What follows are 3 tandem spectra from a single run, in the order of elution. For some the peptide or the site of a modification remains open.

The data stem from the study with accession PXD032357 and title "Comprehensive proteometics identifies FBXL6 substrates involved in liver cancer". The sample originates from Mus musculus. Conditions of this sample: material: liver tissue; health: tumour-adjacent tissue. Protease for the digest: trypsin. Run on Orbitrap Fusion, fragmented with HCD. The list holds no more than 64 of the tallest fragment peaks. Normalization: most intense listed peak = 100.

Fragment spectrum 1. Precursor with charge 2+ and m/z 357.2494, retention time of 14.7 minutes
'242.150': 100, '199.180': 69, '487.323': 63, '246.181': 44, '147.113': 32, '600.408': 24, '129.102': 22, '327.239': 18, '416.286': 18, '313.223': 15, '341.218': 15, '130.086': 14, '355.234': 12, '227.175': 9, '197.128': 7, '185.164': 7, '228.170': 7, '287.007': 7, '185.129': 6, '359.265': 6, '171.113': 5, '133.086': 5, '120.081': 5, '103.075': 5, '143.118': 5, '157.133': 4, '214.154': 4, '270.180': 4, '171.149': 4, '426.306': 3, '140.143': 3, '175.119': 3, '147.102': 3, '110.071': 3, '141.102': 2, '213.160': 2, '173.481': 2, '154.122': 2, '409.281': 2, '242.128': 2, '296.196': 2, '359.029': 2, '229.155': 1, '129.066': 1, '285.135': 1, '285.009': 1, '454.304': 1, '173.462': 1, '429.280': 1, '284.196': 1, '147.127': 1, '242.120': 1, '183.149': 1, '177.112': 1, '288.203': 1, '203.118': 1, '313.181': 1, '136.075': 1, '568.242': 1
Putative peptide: IIAGLVK, 0.95
Chemical formula: C34H64N8O8
Bond coverage: 6 of 6
Protein match: Flavin-containing monooxygenase 5 (Fmo5, P97872)
Residues: 293-299
Protein's organism: Mus musculus
Assignments: [(129.066, "internal-AG"), (129.102, "y1-H2O"), (130.086, "y1-NH3"), (143.118, "internal-GL-CO"), (147.113, "y1"), (157.133, "internal-IA-CO"), (171.113, "internal-GL"), (185.129, "internal-IA"), (185.164, "internal-LV-CO"), (199.180, "a2"), (213.160, "internal-LV"), (227.175, "b2"), (228.170, "y2-H2O"), (229.155, "y2-NH3"), (242.150, "internal-IAG"), (246.181, "y2"), (270.180, "internal-GLV"), (327.239, "a4"), (341.218, "internal-AGLV"), (355.234, "b4"), (359.265, "y3"), (416.286, "y4"), (487.323, "y5"), (600.408, "y6")]

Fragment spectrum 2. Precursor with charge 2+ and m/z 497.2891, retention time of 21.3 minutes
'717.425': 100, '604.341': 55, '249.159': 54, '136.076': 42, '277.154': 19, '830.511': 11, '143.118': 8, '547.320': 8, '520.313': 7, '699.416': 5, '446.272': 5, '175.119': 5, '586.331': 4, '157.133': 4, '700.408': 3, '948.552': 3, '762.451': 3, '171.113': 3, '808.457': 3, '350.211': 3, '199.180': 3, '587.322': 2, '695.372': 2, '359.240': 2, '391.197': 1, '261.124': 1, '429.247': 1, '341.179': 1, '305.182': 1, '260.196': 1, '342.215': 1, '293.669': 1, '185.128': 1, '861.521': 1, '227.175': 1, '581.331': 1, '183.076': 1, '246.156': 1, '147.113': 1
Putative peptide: not identified

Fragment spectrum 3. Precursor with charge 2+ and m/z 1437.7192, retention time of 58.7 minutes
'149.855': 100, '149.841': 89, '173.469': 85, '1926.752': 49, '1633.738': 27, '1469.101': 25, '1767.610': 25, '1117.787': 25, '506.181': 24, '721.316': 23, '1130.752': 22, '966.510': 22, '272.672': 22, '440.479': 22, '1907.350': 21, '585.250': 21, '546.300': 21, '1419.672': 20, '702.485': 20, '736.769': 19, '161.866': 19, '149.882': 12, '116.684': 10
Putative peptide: no peptide assigned